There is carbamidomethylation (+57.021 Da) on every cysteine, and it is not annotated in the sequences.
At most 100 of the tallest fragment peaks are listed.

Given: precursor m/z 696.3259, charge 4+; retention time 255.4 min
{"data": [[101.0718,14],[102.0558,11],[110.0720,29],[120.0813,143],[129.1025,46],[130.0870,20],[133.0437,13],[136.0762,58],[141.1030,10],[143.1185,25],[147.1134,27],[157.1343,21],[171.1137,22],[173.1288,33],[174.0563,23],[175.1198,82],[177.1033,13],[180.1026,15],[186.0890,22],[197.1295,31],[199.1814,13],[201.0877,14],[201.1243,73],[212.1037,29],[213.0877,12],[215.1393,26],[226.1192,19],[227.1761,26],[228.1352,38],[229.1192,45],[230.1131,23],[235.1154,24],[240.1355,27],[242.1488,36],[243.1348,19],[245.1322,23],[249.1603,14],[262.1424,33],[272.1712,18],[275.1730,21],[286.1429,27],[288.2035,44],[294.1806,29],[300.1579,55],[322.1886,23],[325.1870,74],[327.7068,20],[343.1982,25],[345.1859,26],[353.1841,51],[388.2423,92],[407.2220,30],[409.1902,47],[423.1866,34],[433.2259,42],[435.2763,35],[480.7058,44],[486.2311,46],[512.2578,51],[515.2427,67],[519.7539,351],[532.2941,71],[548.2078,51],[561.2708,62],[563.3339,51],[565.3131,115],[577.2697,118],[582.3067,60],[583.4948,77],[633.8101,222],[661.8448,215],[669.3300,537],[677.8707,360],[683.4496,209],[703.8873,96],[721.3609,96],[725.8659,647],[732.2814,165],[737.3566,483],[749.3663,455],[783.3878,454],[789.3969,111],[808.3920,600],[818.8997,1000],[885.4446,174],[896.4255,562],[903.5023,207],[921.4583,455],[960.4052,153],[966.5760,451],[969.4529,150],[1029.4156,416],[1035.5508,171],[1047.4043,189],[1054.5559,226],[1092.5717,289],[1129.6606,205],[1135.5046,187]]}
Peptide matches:
1. M(+15.99)SIHSCIDSVADLALDFSDVSDGRR [firm]
PTMs: oxidation on M1
Calculated mass: 2781.2698 Da
Precursor mass error: +1.7 ppm
Intensity explained: 43%
Bonds covered: 14 of 24
Source protein: Proteasome subunit alpha type (BN1205_002250, B9PR77)
Residues: 107-131
Neutral mass: 2781.274 Da
Residues whose order the peaks leave open: M1-C6, F17-D19, V20-D22, G23-R24
Peaks accounted for:
m/z 175.1198: y1
m/z 388.2423: y3
m/z 130.0870: y3^3+
m/z 345.1859: y6^2+
m/z 519.7539: y9^2+
m/z 577.2697: y10^2+
m/z 633.8101: y11^2+
m/z 669.3300: y12^2+
m/z 725.8659: y13^2+
m/z 783.3878: y14^2+
m/z 818.8997: y15^2+
m/z 969.4529: y18^2+
m/z 732.2814: b6
m/z 423.1866: b7^2+
m/z 960.4052: b8
m/z 480.7058: b8^2+
m/z 1047.4043: b9
m/z 243.1348: y4-H2O^2+
m/z 1135.5046: y10-H2O
m/z 1029.4156: b9-H2O
m/z 143.1185: VA-CO internal
m/z 171.1137: VA internal
m/z 173.1288: SI-CO internal
m/z 201.1243: SI internal
m/z 229.1192: ID internal
m/z 286.1429: VAD internal
m/z 300.1579: ADL internal
m/z 110.0720: imm(H)
m/z 120.0813: imm(F)
m/z 133.0437: imm(C(cam))

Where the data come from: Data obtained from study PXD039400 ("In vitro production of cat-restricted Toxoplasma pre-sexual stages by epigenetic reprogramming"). The study's record names Homo sapiens and Toxoplasma gondii RH. The sample: strain: RH AP2XII-1 mAID / AP2XI-2 mAID; material: infected human foreskin fibroblast cells; genotype: AP2XII-1 and AP2XI-2 conditional double knockdown (auxin-inducible degron); treatment: indole-3-acetic acid (AP2 depletion); time: 48 h; medium: DMEM with 10% fetal bovine serum. Protein digestion was performed with trypsin. Mass spectrometer: Q Exactive HF.